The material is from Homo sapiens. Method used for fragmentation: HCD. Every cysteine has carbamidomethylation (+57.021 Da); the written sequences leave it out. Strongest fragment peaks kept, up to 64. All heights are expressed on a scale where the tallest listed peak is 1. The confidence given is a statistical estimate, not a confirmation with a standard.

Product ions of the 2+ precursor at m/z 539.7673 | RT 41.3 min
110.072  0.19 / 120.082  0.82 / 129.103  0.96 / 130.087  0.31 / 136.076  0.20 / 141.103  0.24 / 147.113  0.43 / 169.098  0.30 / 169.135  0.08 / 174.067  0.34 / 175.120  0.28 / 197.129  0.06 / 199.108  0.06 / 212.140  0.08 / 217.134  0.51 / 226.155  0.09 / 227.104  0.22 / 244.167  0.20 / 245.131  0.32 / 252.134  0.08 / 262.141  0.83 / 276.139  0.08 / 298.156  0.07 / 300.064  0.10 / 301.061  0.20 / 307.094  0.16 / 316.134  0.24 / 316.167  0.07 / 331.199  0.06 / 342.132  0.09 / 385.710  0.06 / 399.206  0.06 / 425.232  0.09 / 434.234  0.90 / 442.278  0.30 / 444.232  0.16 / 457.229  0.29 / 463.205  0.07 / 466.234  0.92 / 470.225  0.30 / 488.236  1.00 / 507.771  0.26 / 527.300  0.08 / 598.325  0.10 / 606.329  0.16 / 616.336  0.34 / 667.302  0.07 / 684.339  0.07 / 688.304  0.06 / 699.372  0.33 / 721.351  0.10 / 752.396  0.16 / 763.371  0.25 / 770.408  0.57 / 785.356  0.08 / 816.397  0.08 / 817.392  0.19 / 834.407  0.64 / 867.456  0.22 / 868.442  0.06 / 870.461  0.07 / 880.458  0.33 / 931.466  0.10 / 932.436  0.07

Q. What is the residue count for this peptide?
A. Its length is 9 residues.

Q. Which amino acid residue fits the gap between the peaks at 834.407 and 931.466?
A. It works out to 97.059, which fits proline (P) (residue mass 97.053).

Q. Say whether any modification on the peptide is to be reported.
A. The answer is yes: oxidation on M4.

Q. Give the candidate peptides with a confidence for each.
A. FPAM[Oxidation]KPEDK
How sure: 99%
Other possibilities: none

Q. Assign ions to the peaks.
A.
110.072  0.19 [unknown] / 120.082  0.82 [immonium F] / 129.103  0.96 [y1-H2O] / 130.087  0.31 [y1-NH3] / 136.076  0.20 [unknown] / 141.103  0.24 [PA-CO internal] / 147.113  0.43 [y1] / 169.098  0.30 [PA internal] / 169.135  0.08 [unknown] / 174.067  0.34 [unknown] / 175.120  0.28 [unknown] / 197.129  0.06 [unknown] / 199.108  0.06 [PE-CO internal] / 212.140  0.08 [unknown] / 217.134  0.51 [a2] / 226.155  0.09 [KP internal] / 227.104  0.22 [PE internal] / 244.167  0.20 [unknown] / 245.131  0.32 [b2] / 252.134  0.08 [unknown] / 262.141  0.83 [y2] / 276.139  0.08 [M[Oxidation]K internal] / 298.156  0.07 [b3-H2O] / 300.064  0.10 [unknown] / 301.061  0.20 [unknown] / 307.094  0.16 [unknown] / 316.134  0.24 [PAM[Oxidation] internal] / 316.167  0.07 [b3] / 331.199  0.06 [unknown] / 342.132  0.09 [PED internal] / 385.710  0.06 [unknown] / 399.206  0.06 [b4-CH4SO] / 425.232  0.09 [unknown] / 434.234  0.90 [y8-CH4SO²⁺] / 442.278  0.30 [unknown] / 444.232  0.16 [PAM[Oxidation]K internal] / 457.229  0.29 [y8-H2O²⁺] / 463.205  0.07 [b4] / 466.234  0.92 [y8²⁺] / 470.225  0.30 [y4-H2O] / 488.236  1.00 [y4] / 507.771  0.26 [prec-CH4SO²⁺] / 527.300  0.08 [b5-CH4SO] / 598.325  0.10 [y5-H2O] / 606.329  0.16 [unknown] / 616.336  0.34 [y5] / 667.302  0.07 [unknown] / 684.339  0.07 [unknown] / 688.304  0.06 [unknown] / 699.372  0.33 [y6-CH4SO] / 721.351  0.10 [unknown] / 752.396  0.16 [unknown] / 763.371  0.25 [y6] / 770.408  0.57 [y7-CH4SO] / 785.356  0.08 [unknown] / 816.397  0.08 [y7-H2O] / 817.392  0.19 [b7] / 834.407  0.64 [y7] / 867.456  0.22 [y8-CH4SO] / 868.442  0.06 [unknown] / 870.461  0.07 [unknown] / 880.458  0.33 [unknown] / 931.466  0.10 [y8] / 932.436  0.07 [b8]

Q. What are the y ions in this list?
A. y1, y2, y4, y5, y6, y7 and y8.

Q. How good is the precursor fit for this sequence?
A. m/z (calc) = 539.7655; error = +3.3 ppm.